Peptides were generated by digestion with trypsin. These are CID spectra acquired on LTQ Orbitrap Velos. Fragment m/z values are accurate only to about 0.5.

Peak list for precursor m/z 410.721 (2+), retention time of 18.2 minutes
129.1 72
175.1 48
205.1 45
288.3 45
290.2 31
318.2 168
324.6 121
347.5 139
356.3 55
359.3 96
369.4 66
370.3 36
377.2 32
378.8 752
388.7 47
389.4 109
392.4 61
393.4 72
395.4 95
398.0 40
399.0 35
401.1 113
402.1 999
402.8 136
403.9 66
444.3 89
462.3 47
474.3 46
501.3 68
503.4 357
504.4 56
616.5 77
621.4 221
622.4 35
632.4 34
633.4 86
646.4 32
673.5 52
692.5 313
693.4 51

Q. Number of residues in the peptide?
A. Residue count: 7.

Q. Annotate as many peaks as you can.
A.
- 175.1: y1 +R
- 288.3: y2 +L
- 389.4: y3 +T
- 503.4: y4 +N
- 616.5: y5 +I
- 673.5: y6 +G
- 205.1: b2 +M(+15.99)G
- 318.2: b3 +I
- 646.4: b6 +NTL
- 290.2: a3
- 402.1: parent-H2O²⁺
- 504.4: y4 13C

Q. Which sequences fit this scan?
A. M(+15.99)GINTLR 0.99

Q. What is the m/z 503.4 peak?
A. Peak at m/z 503.4, assigned y4: the last 4 residues (NTLR), charge 1+.